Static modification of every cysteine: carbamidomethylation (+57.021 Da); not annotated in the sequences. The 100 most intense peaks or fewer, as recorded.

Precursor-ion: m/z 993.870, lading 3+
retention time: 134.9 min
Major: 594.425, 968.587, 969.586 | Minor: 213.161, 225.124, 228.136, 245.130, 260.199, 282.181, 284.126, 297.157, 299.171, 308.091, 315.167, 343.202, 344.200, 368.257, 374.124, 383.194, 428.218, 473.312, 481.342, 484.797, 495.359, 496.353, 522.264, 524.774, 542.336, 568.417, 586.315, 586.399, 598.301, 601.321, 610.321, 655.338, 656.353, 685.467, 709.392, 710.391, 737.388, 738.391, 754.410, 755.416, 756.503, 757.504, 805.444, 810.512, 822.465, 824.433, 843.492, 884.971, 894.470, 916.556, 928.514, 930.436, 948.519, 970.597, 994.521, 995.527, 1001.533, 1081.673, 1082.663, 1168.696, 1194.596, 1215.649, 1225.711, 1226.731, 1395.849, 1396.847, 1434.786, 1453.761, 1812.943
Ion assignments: 260.199 y2 +LK | 473.312 y4 +NV | 586.399 y5 +L | 685.467 y6 +V | 756.503 y7 +A | 968.587 y9 +PD | 484.797 y9^2 | 1081.673 y10 +I | 1168.696 y11 +S | 1225.711 y12 +G | 1395.849 y14 +GI | 228.136 b2 +NI | 299.171 b3 +A | 428.218 b4 +E | 655.338 b6 +NL | 754.410 b7 +V | 1453.761 b14 | 737.388 b7-17 | 1194.596 b12-18 | 213.161 internal LV | 284.126 internal PDA | 315.167 internal GIGS | 343.202 internal TLQ | 383.194 internal PDAV | 610.321 internal PDAVLN | 738.391 b7-17 iso1 | 755.416 b7 iso1 | 969.586 y9 iso1 | 970.597 y9 iso2 | 1396.847 y14 iso1
Leading candidate: NIAENLVDNGATLQMGIGSIPDAVLNVLK
Posterior probability: 99%
Chemical formula: C129H219N35O43S
Bond coverage: 16 of 28
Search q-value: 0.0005
Measured neutral mass: 2978.588 Da

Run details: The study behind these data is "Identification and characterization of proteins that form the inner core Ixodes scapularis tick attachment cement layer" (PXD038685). Species in the dataset: Ixodes scapularis and Oryctolagus cuniculus. The study identifies proteins forming the inner core layer of Ixodes scapularis attachment cement, aiming to find targets whose disruption would prevent tick feeding. Cement was isolated by laser-capture microdissection from cryosections of rabbit skin biopsies at sites where adult female ticks had been attached for 6 h or 24 h, and proteins were identified by LC-MS/MS, with unfed tick mouthparts used for comparison. The peptides result from digestion with trypsin. Acquisition instrument: Q Exactive HF.